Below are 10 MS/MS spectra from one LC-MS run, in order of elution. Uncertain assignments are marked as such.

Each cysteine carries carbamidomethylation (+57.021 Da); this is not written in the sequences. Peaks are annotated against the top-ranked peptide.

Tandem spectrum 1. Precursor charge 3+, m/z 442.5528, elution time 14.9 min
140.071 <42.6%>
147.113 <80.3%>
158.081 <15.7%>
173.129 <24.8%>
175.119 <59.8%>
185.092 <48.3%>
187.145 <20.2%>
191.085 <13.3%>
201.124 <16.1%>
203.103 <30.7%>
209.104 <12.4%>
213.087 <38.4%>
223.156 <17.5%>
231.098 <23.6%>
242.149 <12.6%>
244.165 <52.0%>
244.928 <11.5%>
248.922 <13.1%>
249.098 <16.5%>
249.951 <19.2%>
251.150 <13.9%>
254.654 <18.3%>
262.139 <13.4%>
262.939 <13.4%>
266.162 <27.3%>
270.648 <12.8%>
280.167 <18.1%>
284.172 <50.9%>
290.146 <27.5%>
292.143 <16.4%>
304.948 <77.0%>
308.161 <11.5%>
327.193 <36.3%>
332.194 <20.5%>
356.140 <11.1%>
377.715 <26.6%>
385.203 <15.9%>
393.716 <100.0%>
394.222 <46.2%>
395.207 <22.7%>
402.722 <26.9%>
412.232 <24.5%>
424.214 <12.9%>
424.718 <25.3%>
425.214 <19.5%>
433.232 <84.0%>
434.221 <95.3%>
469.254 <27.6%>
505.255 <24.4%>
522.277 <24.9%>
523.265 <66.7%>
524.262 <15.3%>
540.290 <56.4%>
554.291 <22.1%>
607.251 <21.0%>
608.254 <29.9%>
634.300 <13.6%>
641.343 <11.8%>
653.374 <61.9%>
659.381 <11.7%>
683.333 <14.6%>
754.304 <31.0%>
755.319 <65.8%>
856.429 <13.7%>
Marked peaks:
| m/z | ion |
|---|---|
| 147.11 | y1 |
| 332.19 | y3 |
| 469.25 | y4 |
| 540.29 | y5 |
| 270.65 | y5^2 |
| 641.34 | y6 |
| 385.20 | y7^2 |
| 856.43 | y8 |
| 356.14 | b3 |
| 523.27 | y5-17 |
| 262.14 | y5-17^2 |
| 292.14 | b3-64 |
| 191.09 | a2 |
Putative peptide: M[+15.9949]AHISQTAHGQK picked at isotope +1 (probable); MAH[+15.9949]ISQTAHGQK picked at isotope +1 (outside chance)
Cleavages seen: 8 of 11
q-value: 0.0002
Species: Bombyx mori

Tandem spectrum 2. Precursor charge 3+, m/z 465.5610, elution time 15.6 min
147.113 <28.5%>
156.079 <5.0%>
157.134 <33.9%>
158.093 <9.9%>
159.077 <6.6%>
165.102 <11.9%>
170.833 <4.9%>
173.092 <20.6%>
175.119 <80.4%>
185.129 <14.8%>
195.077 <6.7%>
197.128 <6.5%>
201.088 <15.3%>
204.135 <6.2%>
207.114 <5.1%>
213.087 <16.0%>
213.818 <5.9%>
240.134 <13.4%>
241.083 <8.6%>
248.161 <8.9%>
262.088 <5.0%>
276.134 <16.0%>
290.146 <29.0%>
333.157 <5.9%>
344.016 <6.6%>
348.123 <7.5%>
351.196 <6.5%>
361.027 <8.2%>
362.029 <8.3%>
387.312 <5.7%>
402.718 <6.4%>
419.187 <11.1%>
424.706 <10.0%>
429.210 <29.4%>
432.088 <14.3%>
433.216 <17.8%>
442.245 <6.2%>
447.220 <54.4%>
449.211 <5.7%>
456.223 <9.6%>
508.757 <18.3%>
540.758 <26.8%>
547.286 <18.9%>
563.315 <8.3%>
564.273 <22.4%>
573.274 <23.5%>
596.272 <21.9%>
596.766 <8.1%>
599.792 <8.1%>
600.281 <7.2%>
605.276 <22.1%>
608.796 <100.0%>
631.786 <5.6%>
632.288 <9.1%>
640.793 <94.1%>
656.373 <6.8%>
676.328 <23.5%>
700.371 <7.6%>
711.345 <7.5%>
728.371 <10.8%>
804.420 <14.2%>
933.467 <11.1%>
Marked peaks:
| m/z | ion |
|---|---|
| 175.12 | y1 |
| 290.15 | y2 |
| 419.19 | y3 |
| 547.29 | y4 |
| 676.33 | y5 |
| 804.42 | y6 |
| 402.72 | y6^2 |
| 933.47 | y7 |
| 540.76 | y8^2 |
| 605.28 | y9^2 |
| 640.79 | y10^2 |
| 185.13 | b2 |
| 158.09 | y1-17 |
| 508.76 | y8-64^2 |
| 573.27 | y9-64^2 |
| 596.27 | y9-18^2 |
| 596.77 | y9-17^2 |
| 608.80 | y10-64^2 |
| 631.79 | y10-18^2 |
| 632.29 | y10-17^2 |
| 157.13 | a2 |
| 173.09 | int(AE-28) |
| 201.09 | int(AE) |
| 348.12 | int(AEM[+15.9949]) |
Putative peptide: IAEM[+15.9949]EKEKEDR picked at isotope +1 (secure)
Cleavages seen: 10 of 10
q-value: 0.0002
Species: Bombyx mori

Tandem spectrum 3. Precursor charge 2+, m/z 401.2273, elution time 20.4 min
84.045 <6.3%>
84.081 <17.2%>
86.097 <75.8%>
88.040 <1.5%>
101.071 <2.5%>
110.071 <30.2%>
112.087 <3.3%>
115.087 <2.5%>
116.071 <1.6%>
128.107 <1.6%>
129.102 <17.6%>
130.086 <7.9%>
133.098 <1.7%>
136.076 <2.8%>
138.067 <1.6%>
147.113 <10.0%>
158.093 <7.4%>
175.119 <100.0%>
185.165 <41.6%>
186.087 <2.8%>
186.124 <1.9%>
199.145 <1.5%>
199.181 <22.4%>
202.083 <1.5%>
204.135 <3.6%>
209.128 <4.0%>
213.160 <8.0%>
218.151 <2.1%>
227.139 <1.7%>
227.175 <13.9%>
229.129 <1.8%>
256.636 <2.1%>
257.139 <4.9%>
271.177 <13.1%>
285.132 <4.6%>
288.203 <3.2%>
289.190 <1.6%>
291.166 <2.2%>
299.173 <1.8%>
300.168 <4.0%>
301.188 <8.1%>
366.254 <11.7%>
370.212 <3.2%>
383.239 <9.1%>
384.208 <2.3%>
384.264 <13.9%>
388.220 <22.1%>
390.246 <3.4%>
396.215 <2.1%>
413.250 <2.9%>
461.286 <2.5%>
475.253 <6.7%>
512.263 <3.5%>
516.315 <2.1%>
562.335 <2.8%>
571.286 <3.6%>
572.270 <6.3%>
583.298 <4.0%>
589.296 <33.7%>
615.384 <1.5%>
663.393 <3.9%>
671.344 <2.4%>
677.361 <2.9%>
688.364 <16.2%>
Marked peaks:
| m/z | ion |
|---|---|
| 147.11 | y1 |
| 204.14 | y2 |
| 291.17 | y3 |
| 388.22 | y4 |
| 475.25 | y5 |
| 589.30 | y6 |
| 688.36 | y7 |
| 213.16 | b2 |
| 129.10 | y1-18 |
| 130.09 | y1-17 |
| 186.12 | y2-18 |
| 370.21 | y4-18 |
| 571.29 | y6-18 |
| 572.27 | y6-17 |
| 671.34 | y7-17 |
| 185.17 | a2 |
| 202.08 | int(NS) |
| 84.08 | immonium K-17 |
| 86.10 | immonium L/I |
Putative peptide: IVNSPSGK (probable)
Cleavages seen: 7 of 7

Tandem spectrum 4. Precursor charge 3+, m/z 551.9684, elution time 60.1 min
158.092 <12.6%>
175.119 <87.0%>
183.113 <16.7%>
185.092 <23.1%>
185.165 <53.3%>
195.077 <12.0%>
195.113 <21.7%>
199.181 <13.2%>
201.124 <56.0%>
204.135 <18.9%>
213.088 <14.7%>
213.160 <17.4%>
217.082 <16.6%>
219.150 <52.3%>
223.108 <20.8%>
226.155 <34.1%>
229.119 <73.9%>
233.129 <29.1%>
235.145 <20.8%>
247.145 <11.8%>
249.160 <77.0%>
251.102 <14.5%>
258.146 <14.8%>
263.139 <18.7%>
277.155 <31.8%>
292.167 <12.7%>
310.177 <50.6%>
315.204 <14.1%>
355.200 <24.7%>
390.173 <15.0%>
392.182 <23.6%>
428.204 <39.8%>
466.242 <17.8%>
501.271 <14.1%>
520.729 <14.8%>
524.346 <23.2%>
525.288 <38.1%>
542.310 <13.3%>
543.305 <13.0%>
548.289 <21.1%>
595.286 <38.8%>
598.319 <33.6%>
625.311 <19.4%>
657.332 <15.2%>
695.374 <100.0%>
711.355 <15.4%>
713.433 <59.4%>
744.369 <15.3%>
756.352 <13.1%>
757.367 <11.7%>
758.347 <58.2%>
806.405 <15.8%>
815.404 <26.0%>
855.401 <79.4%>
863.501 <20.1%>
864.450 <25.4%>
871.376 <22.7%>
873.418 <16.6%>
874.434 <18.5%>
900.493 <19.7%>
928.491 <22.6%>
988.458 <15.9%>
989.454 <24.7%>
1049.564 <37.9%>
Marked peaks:
| m/z | ion |
|---|---|
| 501.27 | y4 |
| 598.32 | y5 |
| 695.37 | y6 |
| 1049.56 | y9 |
| 525.29 | y9^2 |
| 277.16 | b2 |
| 258.15 | y2-17 |
| 806.41 | y7-18 |
| 249.16 | a2 |
Putative peptide: LYVEVPKEPPPEQK picked at isotope +1 (probable)
Cleavages seen: 5 of 13
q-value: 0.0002
Species: Bombyx mori

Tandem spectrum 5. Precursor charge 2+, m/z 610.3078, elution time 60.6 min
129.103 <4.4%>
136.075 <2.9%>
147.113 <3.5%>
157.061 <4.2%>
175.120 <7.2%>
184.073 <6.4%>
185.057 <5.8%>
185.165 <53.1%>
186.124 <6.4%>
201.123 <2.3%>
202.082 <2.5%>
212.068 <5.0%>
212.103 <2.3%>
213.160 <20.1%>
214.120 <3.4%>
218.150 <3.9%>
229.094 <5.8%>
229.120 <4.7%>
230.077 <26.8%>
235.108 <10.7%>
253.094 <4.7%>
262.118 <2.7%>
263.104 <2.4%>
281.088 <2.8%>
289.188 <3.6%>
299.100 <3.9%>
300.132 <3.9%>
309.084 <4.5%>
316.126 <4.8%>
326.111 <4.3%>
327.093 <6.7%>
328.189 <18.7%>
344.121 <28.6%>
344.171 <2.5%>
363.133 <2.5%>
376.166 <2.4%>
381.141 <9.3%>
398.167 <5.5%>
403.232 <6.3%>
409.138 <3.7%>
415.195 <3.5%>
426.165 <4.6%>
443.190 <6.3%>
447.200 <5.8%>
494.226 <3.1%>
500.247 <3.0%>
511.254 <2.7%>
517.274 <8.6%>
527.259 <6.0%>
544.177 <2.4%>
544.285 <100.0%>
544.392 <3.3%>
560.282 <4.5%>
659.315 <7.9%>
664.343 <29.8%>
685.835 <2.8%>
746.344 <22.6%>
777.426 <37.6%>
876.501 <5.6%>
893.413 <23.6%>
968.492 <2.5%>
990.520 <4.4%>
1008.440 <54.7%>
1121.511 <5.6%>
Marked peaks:
| m/z | ion |
|---|---|
| 147.11 | y1 |
| 218.15 | y2 |
| 289.19 | y3 |
| 403.23 | y4 |
| 517.27 | y5 |
| 664.34 | y6 |
| 777.43 | y7 |
| 876.50 | y8 |
| 230.08 | b2 |
| 344.12 | b3 |
| 443.19 | b4 |
| 129.10 | y1-18 |
| 201.12 | y2-17 |
| 500.25 | y5-17 |
| 212.07 | b2-18 |
| 326.11 | b3-18 |
| 327.09 | b3-17 |
| 426.17 | b4-17 |
| 202.08 | a2 |
| 316.13 | a3 |
| 415.20 | a4 |
| 300.13 | int(NNA) |
| 447.20 | int(FNNA) |
Putative peptide: NN[+0.9840]NVIFNNAAK (favoured); N[+0.9840]NNVIFNNAAK (outside chance); NNN[+0.9840]VIFNNAAK (outside chance)
Species: Bombyx mori

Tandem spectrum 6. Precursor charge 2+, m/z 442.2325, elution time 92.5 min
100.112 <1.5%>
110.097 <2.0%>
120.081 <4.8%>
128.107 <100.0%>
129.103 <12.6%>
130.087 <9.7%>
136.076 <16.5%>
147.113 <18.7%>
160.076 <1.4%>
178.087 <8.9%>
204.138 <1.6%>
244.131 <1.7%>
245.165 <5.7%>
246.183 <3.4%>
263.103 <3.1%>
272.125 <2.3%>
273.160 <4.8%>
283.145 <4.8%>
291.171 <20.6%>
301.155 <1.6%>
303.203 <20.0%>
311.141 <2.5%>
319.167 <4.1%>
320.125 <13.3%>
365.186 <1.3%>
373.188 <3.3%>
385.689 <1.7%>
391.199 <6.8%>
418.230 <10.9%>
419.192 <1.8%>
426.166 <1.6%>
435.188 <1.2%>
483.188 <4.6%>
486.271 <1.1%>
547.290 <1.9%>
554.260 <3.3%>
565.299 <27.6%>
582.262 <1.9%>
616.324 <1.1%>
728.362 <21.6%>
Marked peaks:
| m/z | ion |
|---|---|
| 147.11 | y1 |
| 246.18 | y2 |
| 303.20 | y3 |
| 418.23 | y4 |
| 565.30 | y5 |
| 728.36 | y6 |
| 319.17 | b2 |
| 129.10 | y1-18 |
| 130.09 | y1-17 |
| 547.29 | y5-18 |
| 301.16 | b2-18 |
| 128.11 | a1 |
| 291.17 | a2 |
| 263.10 | int(FD) |
| 272.13 | int(DGV) |
| 283.15 | int(YF-28) |
| 311.14 | int(YF) |
| 320.13 | int(FDG) |
| 419.19 | int(FDGV) |
| 426.17 | int(YFD) |
| 483.19 | int(YFDG) |
| 120.08 | immonium F |
| 136.08 | immonium Y |
Putative peptide: [+42.0106]-LYFDGVK (favoured)

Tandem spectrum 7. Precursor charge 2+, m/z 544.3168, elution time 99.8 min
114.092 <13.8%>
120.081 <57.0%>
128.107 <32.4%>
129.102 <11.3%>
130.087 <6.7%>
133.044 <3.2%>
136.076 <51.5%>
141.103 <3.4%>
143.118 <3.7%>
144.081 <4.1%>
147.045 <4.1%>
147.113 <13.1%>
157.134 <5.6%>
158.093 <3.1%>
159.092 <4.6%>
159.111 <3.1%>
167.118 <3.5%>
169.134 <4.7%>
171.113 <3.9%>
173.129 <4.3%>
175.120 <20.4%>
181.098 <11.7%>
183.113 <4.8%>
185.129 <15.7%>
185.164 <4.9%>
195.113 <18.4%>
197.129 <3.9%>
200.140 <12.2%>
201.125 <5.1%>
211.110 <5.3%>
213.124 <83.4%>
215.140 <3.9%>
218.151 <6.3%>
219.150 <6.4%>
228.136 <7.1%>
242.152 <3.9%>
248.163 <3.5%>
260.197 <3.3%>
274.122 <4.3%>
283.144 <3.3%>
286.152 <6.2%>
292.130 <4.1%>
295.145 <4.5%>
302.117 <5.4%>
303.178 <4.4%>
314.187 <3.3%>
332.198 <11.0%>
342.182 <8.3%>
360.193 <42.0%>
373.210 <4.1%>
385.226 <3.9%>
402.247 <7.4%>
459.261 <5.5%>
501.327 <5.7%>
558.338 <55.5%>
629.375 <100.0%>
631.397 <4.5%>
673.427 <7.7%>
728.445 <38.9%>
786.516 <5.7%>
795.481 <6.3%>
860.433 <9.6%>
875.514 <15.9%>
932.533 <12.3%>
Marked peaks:
| m/z | ion |
|---|---|
| 175.12 | y1 |
| 303.18 | y2 |
| 402.25 | y3 |
| 558.34 | y5 |
| 629.38 | y6 |
| 728.45 | y7 |
| 875.51 | y8 |
| 932.53 | y9 |
| 213.12 | b2 |
| 360.19 | b3 |
| 459.26 | b4 |
| 158.09 | y1-17 |
| 286.15 | y2-17 |
| 195.11 | b2-18 |
| 342.18 | b3-18 |
| 128.11 | a1 |
| 185.13 | a2 |
| 332.20 | a3 |
| 143.12 | int(VA-28) |
| 171.11 | int(VA) |
| 200.14 | int(VQ-28) |
| 228.14 | int(VQ) |
| 120.08 | immonium F |
Putative peptide: [+42.0106]-LGFVAGVVQR (probable)
Cleavages seen: 8 of 9
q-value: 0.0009
Species: Bombyx mori

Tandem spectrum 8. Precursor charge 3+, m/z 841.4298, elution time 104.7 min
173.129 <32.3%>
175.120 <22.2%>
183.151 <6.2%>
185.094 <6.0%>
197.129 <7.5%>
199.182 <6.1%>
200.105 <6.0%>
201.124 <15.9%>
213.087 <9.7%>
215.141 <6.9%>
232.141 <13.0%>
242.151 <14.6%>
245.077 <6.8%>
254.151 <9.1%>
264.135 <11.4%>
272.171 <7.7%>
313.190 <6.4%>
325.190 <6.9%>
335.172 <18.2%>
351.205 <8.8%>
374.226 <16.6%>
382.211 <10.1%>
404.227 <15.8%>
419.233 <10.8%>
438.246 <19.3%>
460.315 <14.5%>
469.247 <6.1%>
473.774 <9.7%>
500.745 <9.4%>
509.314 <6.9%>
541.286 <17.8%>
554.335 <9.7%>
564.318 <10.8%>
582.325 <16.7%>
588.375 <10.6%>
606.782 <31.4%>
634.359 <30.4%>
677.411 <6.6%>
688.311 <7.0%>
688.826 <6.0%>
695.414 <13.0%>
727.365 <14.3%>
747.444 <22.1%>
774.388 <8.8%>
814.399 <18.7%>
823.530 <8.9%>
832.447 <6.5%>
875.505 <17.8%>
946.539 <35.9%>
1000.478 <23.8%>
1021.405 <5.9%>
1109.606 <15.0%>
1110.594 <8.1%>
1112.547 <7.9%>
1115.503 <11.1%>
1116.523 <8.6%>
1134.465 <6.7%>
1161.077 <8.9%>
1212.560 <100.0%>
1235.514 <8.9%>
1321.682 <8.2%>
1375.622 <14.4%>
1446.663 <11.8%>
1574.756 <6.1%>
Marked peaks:
| m/z | ion |
|---|---|
| 175.12 | y1 |
| 232.14 | y2 |
| 404.23 | y4 |
| 541.29 | y5 |
| 727.37 | y6 |
| 814.40 | y7 |
| 1000.48 | y8 |
| 500.75 | y8^2 |
| 1115.50 | y9 |
| 1212.56 | y10 |
| 606.78 | y10^2 |
| 1375.62 | y11 |
| 688.31 | y11^2 |
| 1446.66 | y12 |
| 1112.55 | y20^2 |
| 1161.08 | y21^2 |
| 774.39 | y21^3 |
| 201.12 | b2 |
| 173.13 | a2 |
| 185.09 | int(SP) |
| 197.13 | int(PV) |
| 200.11 | int(QA) |
| 213.09 | int(PD) |
| 242.15 | int(LQ) |
| 254.15 | int(PGV) |
| 313.19 | int(LQA) |
| 351.21 | int(PPGV) |
| 509.31 | int(PVLQA) |
Putative peptide: SLPPGVSPVLQAYPDWSWHTAGR picked at isotope +1 (secure)
Cleavages seen: 13 of 22
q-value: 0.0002

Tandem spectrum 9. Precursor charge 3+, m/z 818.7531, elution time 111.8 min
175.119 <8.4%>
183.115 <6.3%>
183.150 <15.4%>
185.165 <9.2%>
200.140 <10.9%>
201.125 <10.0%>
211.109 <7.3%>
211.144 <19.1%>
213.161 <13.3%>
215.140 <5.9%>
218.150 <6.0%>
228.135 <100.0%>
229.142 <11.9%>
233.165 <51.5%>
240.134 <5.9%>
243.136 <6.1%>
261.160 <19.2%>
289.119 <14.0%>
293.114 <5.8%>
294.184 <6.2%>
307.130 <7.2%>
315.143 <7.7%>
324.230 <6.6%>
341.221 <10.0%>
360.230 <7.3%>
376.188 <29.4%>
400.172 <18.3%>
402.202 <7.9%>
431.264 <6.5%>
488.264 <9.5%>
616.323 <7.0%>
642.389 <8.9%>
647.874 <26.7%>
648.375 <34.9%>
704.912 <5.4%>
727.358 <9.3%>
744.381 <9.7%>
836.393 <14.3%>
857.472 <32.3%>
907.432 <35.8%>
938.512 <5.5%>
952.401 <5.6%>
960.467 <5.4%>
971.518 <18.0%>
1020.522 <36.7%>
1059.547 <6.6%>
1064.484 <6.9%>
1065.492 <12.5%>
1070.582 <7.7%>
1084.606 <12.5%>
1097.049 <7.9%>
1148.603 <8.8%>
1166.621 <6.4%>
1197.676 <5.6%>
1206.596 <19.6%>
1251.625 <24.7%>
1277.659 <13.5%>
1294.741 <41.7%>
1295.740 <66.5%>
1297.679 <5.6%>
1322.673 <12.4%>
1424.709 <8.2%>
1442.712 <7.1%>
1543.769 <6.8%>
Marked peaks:
| m/z | ion |
|---|---|
| 294.18 | y2 |
| 488.26 | y4 |
| 616.32 | y5 |
| 744.38 | y6 |
| 857.47 | y7 |
| 1020.52 | y8 |
| 1148.60 | y9 |
| 1442.71 | y11 |
| 1543.77 | y12 |
| 261.16 | b2 |
| 376.19 | b3 |
| 727.36 | y6-17 |
| 233.17 | a2 |
Putative peptide: FLDIYEKTFFQYLQQGHFK picked at isotope +2 (secure)
Cleavages seen: 11 of 18
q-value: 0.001

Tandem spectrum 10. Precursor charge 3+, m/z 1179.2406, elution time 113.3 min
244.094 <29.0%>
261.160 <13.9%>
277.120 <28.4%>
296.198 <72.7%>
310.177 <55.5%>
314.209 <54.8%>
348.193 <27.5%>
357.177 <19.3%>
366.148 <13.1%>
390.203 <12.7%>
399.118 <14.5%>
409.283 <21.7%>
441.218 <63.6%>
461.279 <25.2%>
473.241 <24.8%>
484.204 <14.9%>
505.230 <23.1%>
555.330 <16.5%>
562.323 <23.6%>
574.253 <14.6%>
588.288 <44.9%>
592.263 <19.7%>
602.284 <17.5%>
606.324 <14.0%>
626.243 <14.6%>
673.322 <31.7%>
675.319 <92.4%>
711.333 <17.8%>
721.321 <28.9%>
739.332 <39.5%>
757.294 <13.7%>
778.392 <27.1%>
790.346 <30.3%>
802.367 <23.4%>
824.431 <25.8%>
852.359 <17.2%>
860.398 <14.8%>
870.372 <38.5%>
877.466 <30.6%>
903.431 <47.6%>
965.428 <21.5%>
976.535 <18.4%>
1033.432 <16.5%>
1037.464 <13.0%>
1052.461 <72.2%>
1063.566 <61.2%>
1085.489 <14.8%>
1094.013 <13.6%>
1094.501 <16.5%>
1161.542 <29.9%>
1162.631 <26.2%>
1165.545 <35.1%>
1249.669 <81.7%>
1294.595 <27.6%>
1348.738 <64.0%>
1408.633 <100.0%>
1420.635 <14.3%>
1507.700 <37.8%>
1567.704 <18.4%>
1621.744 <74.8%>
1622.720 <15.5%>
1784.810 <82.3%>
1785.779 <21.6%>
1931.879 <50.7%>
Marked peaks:
| m/z | ion |
|---|---|
| 562.32 | y5 |
| 778.39 | y7 |
| 877.47 | y8 |
| 976.54 | y9 |
| 1063.57 | y10 |
| 1162.63 | y11 |
| 1249.67 | y12 |
| 1348.74 | y13 |
| 244.09 | b2 |
| 357.18 | b3 |
| 1420.64 | b11 |
| 1567.70 | b12 |
| 1037.46 | b17^2 |
| 1094.01 | b18^2 |
| 1085.49 | b18-17^2 |
Putative peptide: QDIEEEDLREYFSTFGNIVSVSVVTDKETGK picked at isotope +1 (favoured); QDIEEEDLREYFSTFGN[+0.9840]IVSVSVVTDKETGK (outside chance)
Species: Bombyx mori

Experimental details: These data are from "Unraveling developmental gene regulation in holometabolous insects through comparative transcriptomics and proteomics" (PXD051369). Derived from Bombyx mori. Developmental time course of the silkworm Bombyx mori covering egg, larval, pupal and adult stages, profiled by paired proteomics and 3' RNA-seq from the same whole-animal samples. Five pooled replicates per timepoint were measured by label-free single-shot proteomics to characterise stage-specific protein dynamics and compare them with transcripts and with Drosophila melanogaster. Recorded for this sample: material: whole animal; time: pupa, day 3 post-pupation; stage: pupa. The peptides result from digestion with trypsin. Which instrument and fragmentation? Orbitrap Exploris 480 and HCD.